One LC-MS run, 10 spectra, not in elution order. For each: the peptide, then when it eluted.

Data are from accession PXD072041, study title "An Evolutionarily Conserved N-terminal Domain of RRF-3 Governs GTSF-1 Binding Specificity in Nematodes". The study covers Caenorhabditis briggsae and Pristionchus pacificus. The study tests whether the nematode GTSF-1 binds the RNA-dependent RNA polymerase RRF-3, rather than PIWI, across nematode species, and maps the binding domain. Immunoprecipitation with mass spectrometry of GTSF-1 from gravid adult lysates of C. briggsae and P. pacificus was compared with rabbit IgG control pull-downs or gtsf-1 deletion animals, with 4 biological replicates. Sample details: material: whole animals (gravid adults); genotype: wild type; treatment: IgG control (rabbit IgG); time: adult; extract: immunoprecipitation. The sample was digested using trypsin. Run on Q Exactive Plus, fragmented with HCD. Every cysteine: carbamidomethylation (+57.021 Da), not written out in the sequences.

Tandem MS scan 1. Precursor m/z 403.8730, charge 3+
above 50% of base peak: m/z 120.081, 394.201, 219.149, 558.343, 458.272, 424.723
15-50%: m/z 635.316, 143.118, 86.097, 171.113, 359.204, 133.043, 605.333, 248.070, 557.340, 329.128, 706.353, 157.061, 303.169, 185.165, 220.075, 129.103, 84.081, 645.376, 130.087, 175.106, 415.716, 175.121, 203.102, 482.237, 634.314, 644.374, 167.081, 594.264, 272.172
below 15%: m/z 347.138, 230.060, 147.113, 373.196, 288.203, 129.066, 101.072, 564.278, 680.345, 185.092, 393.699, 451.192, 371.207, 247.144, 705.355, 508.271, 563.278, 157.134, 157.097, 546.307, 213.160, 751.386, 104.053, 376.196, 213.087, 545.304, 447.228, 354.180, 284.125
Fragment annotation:
147.113	y(1)
371.207	y(3)
508.271	y(4)
680.345	y(6)
751.386	y(7)
376.196	y(7)(2+)
424.723	y(8)(2+)
482.237	y(9)(2+)
247.144	b(2)
129.103	y(1)-H2O
130.087	y(1)-NH3
354.180	y(3)-NH3
415.716	y(8)-H2O(2+)
219.149	a(2)
284.125	internal DPA
84.081	imm. K-NH3
120.081	imm. F
Top hit: FVDPATAHSHK
Assignment confidence: 99%
Likely interfering peptide: CSVVSPR [z=2] - y(1) 175.121, b(2) 248.070, y(2) 272.172, b(3) 347.138, y(3) 359.204, y(4) 458.272, y(5) 557.340, y(6) 644.374
Elution time: 22.7 minutes

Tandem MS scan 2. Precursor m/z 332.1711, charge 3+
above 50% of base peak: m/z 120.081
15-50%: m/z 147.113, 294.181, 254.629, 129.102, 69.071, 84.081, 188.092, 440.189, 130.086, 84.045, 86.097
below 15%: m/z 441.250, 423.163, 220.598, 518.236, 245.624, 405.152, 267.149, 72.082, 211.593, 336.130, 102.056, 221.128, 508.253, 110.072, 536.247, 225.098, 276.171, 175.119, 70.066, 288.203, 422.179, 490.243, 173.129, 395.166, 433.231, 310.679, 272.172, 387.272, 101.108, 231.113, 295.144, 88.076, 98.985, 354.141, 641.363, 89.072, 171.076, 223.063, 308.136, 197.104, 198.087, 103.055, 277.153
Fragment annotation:
147.113	y(1)
294.181	y(2)
441.250	y(3)
221.128	y(3)(2+)
641.363	y(5)
433.231	y(7)(2+)
354.141	b(3)
129.102	y(1)-H2O
130.086	y(1)-NH3
276.171	y(2)-H2O
277.153	y(2)-NH3
336.130	b(3)-H2O
423.163	b(4)-H2O
536.247	b(5)-H2O
102.056	a(1)
197.104	internal SH-CO
225.098	internal SH
267.149	internal FF-CO
295.144	internal FF
84.045	imm. E-H2O
84.081	imm. K-NH3
86.097	imm. L/I
101.108	imm. K
110.072	imm. H
120.081	imm. F
Top hit: ESHSIFFK
Assignment confidence: 99%
Elution time: 49.3 minutes

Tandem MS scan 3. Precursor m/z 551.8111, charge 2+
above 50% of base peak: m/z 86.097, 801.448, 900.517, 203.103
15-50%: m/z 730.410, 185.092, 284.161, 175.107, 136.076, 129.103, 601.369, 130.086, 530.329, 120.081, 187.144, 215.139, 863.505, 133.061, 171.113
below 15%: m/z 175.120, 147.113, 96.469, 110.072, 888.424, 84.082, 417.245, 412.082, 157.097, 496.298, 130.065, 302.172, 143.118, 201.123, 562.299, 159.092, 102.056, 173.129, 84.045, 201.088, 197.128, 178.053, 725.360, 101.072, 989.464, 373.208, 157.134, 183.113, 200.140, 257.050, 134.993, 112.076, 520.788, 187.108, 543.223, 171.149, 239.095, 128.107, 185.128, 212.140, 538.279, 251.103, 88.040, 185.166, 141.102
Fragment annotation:
175.120	y(1)
417.245	y(3)
530.329	y(4)
601.369	y(5)
730.410	y(6)
801.448	y(7)
900.517	y(8)
203.103	b(2)
302.172	b(3)
373.208	b(4)
185.092	b(2)-H2O
284.161	b(3)-H2O
175.107	a(2)
143.118	internal VA-CO
157.134	internal AI-CO
171.113	internal VA
173.129	internal TV-CO
183.113	internal TV-H2O
185.128	internal AI
201.088	internal AE
201.123	internal TV
84.045	imm. E-H2O
86.097	imm. L/I
102.056	imm. E
Top hit: TTVAEAIIER
Assignment confidence: 99%
Elution time: 65.7 minutes

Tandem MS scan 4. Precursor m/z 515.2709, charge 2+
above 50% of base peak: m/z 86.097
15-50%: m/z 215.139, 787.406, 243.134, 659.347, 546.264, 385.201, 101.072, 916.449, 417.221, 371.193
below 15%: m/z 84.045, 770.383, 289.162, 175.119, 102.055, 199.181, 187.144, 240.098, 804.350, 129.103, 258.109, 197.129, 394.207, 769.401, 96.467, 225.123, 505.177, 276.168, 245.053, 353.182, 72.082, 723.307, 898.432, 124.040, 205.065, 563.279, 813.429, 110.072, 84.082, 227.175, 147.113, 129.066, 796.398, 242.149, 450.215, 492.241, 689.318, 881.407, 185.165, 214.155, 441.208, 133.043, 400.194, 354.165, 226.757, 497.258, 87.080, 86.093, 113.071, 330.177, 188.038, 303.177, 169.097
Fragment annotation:
175.119	y(1)
289.162	y(2)
417.221	y(3)
546.264	y(4)
659.347	y(5)
330.177	y(5)(2+)
787.406	y(6)
394.207	y(6)(2+)
916.449	y(7)
243.134	b(2)
371.193	b(3)
400.194	y(3)-NH3
769.401	y(6)-H2O
770.383	y(6)-NH3
385.201	y(6)-H2O(2+)
898.432	y(7)-H2O
450.215	y(7)-NH3(2+)
225.123	b(2)-H2O
353.182	b(3)-H2O
354.165	b(3)-NH3
215.139	a(2)
214.155	internal QL-CO
240.098	internal EQ-H2O
242.149	internal QL
258.109	internal EQ
84.045	imm. E-H2O
86.097	imm. L/I
101.072	imm. Q
102.055	imm. E
Top hit: IEQLEQNR
Assignment confidence: 99%
Elution time: 28.0 minutes

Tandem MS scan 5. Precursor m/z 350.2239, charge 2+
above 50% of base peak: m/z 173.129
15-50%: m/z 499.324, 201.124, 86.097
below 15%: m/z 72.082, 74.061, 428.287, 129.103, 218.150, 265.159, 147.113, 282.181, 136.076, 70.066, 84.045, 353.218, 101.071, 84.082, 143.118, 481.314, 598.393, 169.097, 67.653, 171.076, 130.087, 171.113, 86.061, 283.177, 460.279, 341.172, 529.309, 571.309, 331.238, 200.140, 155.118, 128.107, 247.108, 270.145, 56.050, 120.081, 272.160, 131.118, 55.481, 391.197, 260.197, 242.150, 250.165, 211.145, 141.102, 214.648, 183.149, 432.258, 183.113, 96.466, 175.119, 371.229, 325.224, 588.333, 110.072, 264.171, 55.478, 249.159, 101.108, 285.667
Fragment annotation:
147.113	y(1)
218.150	y(2)
331.238	y(3)
428.287	y(4)
214.648	y(4)(2+)
499.324	y(5)
250.165	y(5)(2+)
598.393	y(6)
201.124	b(2)
272.160	b(3)
129.103	y(1)-H2O
130.087	y(1)-NH3
200.140	y(2)-H2O
183.113	b(2)-H2O
74.061	a(1)
173.129	a(2)
141.102	internal AP-CO
143.118	internal VA-CO
169.097	internal AP
171.113	internal VA
183.149	internal PL-CO
211.145	internal PL
282.181	internal APL
353.218	internal APLA
70.066	imm. P
72.082	imm. V
84.082	imm. K-NH3
86.097	imm. L/I
101.108	imm. K
Top hit: TVAPLAK
Assignment confidence: 99%
Elution time: 27.4 minutes

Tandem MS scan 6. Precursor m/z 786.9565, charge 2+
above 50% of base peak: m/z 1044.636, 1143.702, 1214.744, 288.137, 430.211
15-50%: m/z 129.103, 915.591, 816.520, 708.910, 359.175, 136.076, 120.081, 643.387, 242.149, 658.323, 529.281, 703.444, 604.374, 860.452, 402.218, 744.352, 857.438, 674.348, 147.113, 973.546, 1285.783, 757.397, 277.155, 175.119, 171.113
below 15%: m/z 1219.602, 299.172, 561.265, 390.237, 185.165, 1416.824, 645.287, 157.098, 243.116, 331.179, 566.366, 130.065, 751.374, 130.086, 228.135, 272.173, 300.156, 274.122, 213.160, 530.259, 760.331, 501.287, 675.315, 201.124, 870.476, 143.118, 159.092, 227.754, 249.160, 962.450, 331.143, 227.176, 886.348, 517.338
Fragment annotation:
147.113	y(1)
517.338	y(4)
604.374	y(5)
703.444	y(6)
816.520	y(7)
915.591	y(8)
1044.636	y(9)
1143.702	y(10)
1214.744	y(11)
1285.783	y(12)
643.387	y(12)(2+)
1416.824	y(13)
708.910	y(13)(2+)
157.098	b(2)
288.137	b(3)
359.175	b(4)
430.211	b(5)
529.281	b(6)
658.323	b(7)
757.397	b(8)
870.476	b(9)
130.086	y(1)-NH3
129.103	a(2)
331.179	a(4)
402.218	a(5)
501.287	a(6)
143.118	internal AV-CO
171.113	internal AV
185.165	internal VI-CO
213.160	internal VI
242.149	internal AAV
274.122	internal MAA
300.156	internal AVE
Top hit: GVMAAVEVIVSELKK
Assignment confidence: 99%
Elution time: 92.8 minutes

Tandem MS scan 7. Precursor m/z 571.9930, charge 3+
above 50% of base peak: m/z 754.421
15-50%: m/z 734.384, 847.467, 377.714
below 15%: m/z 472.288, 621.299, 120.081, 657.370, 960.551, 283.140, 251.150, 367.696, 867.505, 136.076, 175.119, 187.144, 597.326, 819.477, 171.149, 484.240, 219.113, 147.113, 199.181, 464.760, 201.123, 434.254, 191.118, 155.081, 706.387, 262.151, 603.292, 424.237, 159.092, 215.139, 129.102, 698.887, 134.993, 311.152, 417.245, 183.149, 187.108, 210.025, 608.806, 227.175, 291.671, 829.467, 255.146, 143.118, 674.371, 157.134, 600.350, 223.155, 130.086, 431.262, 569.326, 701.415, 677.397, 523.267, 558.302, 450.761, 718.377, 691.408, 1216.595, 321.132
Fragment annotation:
175.119	y(1)
262.151	y(2)
472.288	y(4)
600.350	y(5)
657.370	y(6)
754.421	y(7)
377.714	y(7)(2+)
867.505	y(8)
434.254	y(8)(2+)
251.150	b(2)
621.299	b(6)
311.152	b(6)(2+)
734.384	b(7)
367.696	b(7)(2+)
847.467	b(8)
424.237	b(8)(2+)
960.551	b(9)
291.671	y(5)-H2O(2+)
603.292	b(6)-H2O
223.155	a(2)
706.387	a(7)
819.477	a(8)
155.081	internal PG
199.181	internal LL-CO
201.123	internal LS
227.175	internal LL
283.140	internal PGQ
484.240	internal PDSAL
597.326	internal PDSALL
Top hit: HLPDSALLIPGQPLSR
Assignment confidence: 99%
Elution time: 79.5 minutes

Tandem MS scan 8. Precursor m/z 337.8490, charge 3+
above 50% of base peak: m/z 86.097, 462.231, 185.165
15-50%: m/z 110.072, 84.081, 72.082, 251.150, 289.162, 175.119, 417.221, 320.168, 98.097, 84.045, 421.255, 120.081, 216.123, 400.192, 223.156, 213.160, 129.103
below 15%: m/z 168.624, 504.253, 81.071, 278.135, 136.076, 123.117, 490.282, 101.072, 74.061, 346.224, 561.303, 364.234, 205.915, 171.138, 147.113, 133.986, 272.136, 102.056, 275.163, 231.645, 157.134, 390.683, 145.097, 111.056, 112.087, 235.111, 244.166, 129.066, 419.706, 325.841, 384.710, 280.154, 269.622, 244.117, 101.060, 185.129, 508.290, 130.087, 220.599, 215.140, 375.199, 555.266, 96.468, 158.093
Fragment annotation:
175.119	y(1)
289.162	y(2)
417.221	y(3)
504.253	y(4)
251.150	b(2)
364.234	b(3)
421.255	b(4)
508.290	b(5)
158.093	y(1)-NH3
272.136	y(2)-NH3
400.192	y(3)-NH3
244.117	y(4)-NH3(2+)
346.224	b(3)-H2O
490.282	b(5)-H2O
223.156	a(2)
84.045	imm. Q-NH3
86.097	imm. L/I
101.072	imm. Q
110.072	imm. H
112.087	imm. R-NH3
Top hit: HLLGSSQNR
Assignment confidence: 99%
Elution time: 16.8 minutes

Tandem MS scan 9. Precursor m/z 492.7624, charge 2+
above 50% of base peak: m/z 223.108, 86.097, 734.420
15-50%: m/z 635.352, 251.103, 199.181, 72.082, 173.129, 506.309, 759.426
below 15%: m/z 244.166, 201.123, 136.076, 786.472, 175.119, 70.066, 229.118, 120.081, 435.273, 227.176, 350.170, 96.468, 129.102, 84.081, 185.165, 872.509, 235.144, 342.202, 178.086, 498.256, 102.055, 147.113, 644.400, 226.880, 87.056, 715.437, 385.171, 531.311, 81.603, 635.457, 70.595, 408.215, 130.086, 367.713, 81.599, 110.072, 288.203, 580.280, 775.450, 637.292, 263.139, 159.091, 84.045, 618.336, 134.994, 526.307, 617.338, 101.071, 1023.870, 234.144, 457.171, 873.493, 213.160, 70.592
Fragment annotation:
175.119	y(1)
288.203	y(2)
435.273	y(3)
506.309	y(4)
635.352	y(5)
734.420	y(6)
367.713	y(6)(2+)
251.103	b(2)
350.170	b(3)
617.338	y(5)-H2O
223.108	a(2)
201.123	internal VE-CO
229.118	internal VE
235.144	internal YV-CO
263.139	internal YV
72.082	imm. V
84.045	imm. E-H2O
86.097	imm. L/I
102.055	imm. E
120.081	imm. F
136.076	imm. Y
Top hit: SYVEAFLR
Assignment confidence: 99%
Elution time: 77.7 minutes

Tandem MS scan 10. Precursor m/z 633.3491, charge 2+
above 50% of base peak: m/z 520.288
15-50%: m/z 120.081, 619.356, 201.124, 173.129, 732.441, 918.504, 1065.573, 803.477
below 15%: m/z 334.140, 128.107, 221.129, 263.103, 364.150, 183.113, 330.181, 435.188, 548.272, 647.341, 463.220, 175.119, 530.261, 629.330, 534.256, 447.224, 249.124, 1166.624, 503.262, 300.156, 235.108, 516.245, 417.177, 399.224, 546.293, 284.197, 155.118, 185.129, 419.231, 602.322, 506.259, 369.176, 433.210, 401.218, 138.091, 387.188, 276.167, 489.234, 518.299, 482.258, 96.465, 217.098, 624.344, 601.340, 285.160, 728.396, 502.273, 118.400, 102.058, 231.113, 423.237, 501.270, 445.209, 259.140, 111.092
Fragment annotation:
175.119	y(1)
276.167	y(2)
423.237	y(3)
520.288	y(4)
619.356	y(5)
732.441	y(6)
803.477	y(7)
918.504	y(8)
1065.573	y(9)
1166.624	y(10)
201.124	b(2)
463.220	b(4)
534.256	b(5)
647.341	b(6)
259.140	y(2)-NH3
502.273	y(4)-H2O
503.262	y(4)-NH3
601.340	y(5)-H2O
183.113	b(2)-H2O
330.181	b(3)-H2O
445.209	b(4)-H2O
516.245	b(5)-H2O
629.330	b(6)-H2O
728.396	b(7)-H2O
173.129	a(2)
506.259	a(5)
624.344	prec-H2O(2+)
185.129	internal AL
221.129	internal TF-CO
231.113	internal TF-H2O
235.108	internal FD-CO
249.124	internal TF
263.103	internal FD
284.197	internal ALV
300.156	internal DAL
334.140	internal FDA
364.150	internal TFD
399.224	internal DALV
435.188	internal TFDA
447.224	internal FDAL
120.081	imm. F
Top hit: VTFDALVPFTR
Assignment confidence: 99%
Elution time: 86.8 minutes